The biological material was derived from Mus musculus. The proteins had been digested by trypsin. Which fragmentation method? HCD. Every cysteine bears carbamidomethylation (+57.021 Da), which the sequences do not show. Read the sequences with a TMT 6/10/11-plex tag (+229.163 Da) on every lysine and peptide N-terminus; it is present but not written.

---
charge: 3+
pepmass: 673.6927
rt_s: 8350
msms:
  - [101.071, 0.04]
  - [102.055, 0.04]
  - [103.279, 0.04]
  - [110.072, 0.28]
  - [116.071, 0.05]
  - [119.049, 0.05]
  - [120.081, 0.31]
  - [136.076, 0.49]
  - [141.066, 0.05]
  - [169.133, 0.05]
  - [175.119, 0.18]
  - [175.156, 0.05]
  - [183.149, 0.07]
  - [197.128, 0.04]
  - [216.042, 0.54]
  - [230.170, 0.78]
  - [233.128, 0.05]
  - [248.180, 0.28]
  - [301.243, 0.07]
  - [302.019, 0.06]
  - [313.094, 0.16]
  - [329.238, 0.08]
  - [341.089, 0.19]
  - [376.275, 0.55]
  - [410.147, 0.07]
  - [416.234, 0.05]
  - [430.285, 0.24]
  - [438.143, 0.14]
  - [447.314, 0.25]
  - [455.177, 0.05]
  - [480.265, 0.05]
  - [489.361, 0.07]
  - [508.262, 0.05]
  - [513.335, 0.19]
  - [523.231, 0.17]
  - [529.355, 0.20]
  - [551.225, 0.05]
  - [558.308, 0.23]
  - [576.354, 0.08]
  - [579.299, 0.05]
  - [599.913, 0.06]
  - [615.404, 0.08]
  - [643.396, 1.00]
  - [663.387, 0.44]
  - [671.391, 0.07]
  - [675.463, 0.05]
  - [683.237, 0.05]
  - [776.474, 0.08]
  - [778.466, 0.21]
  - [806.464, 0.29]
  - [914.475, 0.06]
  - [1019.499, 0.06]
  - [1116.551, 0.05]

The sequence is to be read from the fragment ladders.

At charge 3+, a precursor m/z of 673.6927 gives a neutral mass of 2018.056 Da.

Beginning at water plus a proton (19.018), read the y ions from the C-terminus:
y1 376.275: +357.257 = K(+229.16)
y2 447.314: +71.039 = A
y3 576.354: +129.040 = E
y4 663.387: +87.033 = S
y5 776.474: +113.087 = L/I
y6 1019.499: +243.025 = Y(+79.97)
y7 1116.551: +97.052 = P
Spacing between the final y ion and MH+: 902.51 = an unassigned stretch

b fragments, read from the N-terminus, starting with one proton (1.007):
b1 329.238: +328.231 = V with the terminal +229.16
b2 430.285: +101.047 = T
b3 529.355: +99.070 = V
b4 643.396: +114.041 = N
b5 806.464: +163.068 = Y

b 806.464 plus y 1116.551 differs from the neutral mass plus two protons by 97.06 = P

It matches VTVNYPPY(+79.97)ISEAK, which is 2018.053 Da by calculation. Caveat: nothing in these steps tells L from I.

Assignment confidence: 99%
What each peak is: imm E at 102.055 | imm Y at 136.076 | imm Y(ph) at 216.042 | cleaved tag at 230.170 | a1 at 301.243 | int. PY(+79.97)-CO at 313.094 | b1 at 329.238 | int. PY(+79.97) at 341.089 | y1 at 376.275 | b2 at 430.285 | int. PPY(+79.97) at 438.143 | y2 at 447.314 | b3 at 529.355 | int. PPY(+79.97)I at 551.225 | y3 at 576.354 | a4 at 615.404 | b4 at 643.396 | y4 at 663.387 | y5 at 776.474 | a5 at 778.466 | b5 at 806.464 | y6 at 1019.499 | y7 at 1116.551